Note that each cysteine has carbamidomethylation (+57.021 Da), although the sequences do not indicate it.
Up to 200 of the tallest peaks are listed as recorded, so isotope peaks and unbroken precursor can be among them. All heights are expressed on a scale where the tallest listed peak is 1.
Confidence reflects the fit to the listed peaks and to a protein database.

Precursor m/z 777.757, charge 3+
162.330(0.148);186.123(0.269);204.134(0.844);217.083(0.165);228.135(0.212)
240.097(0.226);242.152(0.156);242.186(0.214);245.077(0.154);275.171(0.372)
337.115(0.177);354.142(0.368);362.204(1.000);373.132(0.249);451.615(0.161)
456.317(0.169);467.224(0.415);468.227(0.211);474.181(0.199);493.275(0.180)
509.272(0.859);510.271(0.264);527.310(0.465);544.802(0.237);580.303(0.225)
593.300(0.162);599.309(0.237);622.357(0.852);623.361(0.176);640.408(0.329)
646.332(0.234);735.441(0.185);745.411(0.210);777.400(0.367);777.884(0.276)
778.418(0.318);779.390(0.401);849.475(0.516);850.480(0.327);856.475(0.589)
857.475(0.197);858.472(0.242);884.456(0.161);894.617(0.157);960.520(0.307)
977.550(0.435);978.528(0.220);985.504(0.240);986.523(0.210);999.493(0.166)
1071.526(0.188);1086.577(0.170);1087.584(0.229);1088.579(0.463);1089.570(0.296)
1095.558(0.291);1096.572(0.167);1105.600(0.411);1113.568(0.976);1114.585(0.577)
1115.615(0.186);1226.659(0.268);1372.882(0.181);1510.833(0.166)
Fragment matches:
204.134 → y2 +GK
275.171 → y3 +A
362.204 → y4 +S
509.272 → y5 +F
622.357 → y6 +L
735.441 → y7 +L
849.475 → y8 +N
977.550 → y9 +Q
1105.600 → y10 +Q
242.186 → b2 +LK
640.408 → b6
856.475 → b8 +TD
1113.568 → b10 +EQ
1226.659 → b11 +I
186.123 → y2-H2O
960.520 → y9-NH3
1087.584 → y10-H2O
1088.579 → y10-NH3
1095.558 → b10-H2O
217.083 → TD internal
228.135 → NL internal
242.152 → QI internal
245.077 → DE internal
373.132 → DEQ internal
474.181 → TDEQ internal
510.271 → y5 iso1
623.361 → y6 iso1
850.480 → y8 iso1
857.475 → b8 iso1
Match: LKGLDLTDEQIQQNLLFSAGK
Estimated confidence: 0.99
Lower-ranked matches: none found
Calculated mass: 2330.2482 Da
Cleavages seen: 13 of 20
Protein match: Cytochrome c1 (Transmembrane protein) (petC, Q1LIC6)
Species: Cupriavidus metallidurans
Neutral mass: 2330.249 Da

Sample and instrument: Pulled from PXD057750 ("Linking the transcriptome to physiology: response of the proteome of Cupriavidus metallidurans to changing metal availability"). Sample origin: Cupriavidus metallidurans CH34. Conditions of this sample: medium: Tris-buffered mineral salt medium with sodium gluconate. Cleaved with trypsin. For these measurements the instrument was Orbitrap Exploris 480 and fragmentation was done by HCD.